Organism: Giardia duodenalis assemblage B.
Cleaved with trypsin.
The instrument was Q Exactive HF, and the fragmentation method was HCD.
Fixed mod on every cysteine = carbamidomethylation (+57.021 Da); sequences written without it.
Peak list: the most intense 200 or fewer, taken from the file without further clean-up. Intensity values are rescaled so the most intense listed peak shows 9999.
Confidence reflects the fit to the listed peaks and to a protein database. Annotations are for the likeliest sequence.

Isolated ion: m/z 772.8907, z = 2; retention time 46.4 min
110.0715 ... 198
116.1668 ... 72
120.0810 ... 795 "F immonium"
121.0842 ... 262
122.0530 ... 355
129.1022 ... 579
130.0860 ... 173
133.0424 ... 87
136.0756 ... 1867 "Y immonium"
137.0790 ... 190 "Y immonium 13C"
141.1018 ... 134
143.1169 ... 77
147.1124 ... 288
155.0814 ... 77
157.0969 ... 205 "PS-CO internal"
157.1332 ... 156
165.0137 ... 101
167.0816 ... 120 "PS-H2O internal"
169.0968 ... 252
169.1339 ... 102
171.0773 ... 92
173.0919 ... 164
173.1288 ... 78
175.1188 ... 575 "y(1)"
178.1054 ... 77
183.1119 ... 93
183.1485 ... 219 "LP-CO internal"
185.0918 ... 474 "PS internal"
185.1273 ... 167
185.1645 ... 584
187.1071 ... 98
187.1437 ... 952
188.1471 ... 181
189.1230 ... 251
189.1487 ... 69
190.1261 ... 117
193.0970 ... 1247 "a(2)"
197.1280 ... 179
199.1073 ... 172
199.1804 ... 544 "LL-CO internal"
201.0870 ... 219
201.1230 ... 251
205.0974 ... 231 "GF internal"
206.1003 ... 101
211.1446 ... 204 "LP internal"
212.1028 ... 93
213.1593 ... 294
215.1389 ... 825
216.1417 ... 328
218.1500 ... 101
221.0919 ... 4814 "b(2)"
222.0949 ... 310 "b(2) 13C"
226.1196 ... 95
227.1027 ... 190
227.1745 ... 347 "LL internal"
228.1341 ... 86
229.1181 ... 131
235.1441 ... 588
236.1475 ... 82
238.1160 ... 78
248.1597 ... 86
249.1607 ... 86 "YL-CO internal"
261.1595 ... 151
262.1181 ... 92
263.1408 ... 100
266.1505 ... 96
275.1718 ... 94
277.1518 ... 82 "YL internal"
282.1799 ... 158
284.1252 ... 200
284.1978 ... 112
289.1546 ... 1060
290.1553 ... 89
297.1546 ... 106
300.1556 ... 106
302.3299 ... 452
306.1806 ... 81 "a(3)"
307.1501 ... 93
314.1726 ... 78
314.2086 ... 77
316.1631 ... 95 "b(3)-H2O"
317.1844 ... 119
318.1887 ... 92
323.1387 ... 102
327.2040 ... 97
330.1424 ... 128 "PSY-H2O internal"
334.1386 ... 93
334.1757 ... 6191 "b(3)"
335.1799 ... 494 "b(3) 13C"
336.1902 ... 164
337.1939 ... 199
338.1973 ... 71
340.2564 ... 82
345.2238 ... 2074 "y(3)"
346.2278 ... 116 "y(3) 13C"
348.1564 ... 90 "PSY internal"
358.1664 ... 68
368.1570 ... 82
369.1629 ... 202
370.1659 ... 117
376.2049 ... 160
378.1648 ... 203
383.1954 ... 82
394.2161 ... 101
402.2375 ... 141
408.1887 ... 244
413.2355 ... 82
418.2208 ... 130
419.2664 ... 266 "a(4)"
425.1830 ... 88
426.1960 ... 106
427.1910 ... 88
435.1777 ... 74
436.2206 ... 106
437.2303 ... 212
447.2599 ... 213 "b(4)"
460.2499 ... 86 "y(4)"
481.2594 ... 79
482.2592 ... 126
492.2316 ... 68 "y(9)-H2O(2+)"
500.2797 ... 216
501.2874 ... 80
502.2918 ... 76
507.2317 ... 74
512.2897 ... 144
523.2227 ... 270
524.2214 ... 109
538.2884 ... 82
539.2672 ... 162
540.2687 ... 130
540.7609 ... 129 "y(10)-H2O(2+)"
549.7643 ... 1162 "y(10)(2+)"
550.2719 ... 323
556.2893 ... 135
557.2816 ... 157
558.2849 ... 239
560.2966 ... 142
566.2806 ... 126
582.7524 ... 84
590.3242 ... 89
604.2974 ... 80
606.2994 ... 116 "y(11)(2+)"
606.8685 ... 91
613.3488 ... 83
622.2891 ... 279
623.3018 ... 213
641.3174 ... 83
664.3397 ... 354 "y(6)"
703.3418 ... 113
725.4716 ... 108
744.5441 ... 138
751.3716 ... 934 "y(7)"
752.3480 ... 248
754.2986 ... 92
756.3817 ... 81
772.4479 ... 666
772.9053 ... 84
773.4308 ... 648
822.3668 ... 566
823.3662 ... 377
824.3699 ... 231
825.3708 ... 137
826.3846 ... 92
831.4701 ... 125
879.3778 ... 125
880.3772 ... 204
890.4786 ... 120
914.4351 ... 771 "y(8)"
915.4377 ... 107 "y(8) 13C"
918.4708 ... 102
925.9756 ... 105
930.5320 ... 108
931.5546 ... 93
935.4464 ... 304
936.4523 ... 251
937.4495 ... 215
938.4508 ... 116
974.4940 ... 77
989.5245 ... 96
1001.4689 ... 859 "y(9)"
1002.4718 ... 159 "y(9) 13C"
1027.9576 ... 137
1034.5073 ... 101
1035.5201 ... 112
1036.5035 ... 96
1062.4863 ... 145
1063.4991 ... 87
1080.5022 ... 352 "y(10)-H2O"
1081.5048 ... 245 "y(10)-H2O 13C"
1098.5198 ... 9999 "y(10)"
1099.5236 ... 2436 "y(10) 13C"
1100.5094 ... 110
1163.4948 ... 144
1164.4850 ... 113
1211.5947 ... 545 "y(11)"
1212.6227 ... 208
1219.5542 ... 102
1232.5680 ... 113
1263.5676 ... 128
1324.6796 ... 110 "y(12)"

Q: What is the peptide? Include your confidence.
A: GYLLPSYSGFDGIR
Confidence in the match: 99%

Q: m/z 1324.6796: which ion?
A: Peak at m/z 1324.6796, assigned y(12): the last 12 residues (LLPSYSGFDGIR), charge 1+.

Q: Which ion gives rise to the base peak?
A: m/z 1098.5198 is labelled y(10), which refers to the last 10 residues (PSYSGFDGIR), charge 1+.